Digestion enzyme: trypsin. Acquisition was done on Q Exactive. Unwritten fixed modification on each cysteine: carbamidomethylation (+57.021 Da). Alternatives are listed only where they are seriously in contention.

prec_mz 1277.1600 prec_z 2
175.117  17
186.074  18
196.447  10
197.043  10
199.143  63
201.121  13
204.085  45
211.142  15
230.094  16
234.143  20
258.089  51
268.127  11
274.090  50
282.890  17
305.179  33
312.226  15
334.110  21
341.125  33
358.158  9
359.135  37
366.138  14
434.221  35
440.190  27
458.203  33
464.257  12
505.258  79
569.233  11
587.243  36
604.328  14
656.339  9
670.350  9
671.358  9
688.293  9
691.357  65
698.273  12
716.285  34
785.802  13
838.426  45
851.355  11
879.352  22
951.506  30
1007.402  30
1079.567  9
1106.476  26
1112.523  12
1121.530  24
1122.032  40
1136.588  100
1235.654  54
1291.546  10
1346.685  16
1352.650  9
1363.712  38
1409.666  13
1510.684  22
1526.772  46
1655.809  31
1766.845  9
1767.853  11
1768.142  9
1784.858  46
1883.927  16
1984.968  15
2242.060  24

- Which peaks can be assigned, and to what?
  - 234.143: y2
- 305.179: y3
- 434.221: y4
- 505.258: y5
- 604.328: y6
- 691.357: y7
- 838.426: y8
- 951.506: y9
- 1079.567: y10
- 1136.588: y11
- 1235.654: y12
- 1363.712: y13
- 1526.772: y14
- 1655.809: y15
- 1784.858: y16
- 1883.927: y17
- 1984.968: y18
- 2242.060: y20
- 1121.530: y20²⁺
- 199.143: b2
- 312.226: b3
- 670.350: b6
- 1346.685: y13-NH3
- 1766.845: y16-H2O
- 1112.523: y20-H2O²⁺
- 201.121: internal-TV
- 211.142: internal-LP
- 230.094: internal-PC-CO
- 258.089: internal-PC
- 341.125: internal-PCT-H2O
- 358.158: internal-VEE
- 359.135: internal-PCT
- 458.203: internal-PCTV
- 587.243: internal-PCTVE
- 716.285: internal-PCTVEE
- 1122.032: y20²⁺ iso1
- 1767.853: y16-H2O iso1

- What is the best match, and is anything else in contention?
  - VVLPCTVEEYQVGQLFSVAEASK - 90%

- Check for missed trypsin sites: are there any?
  Count: 0.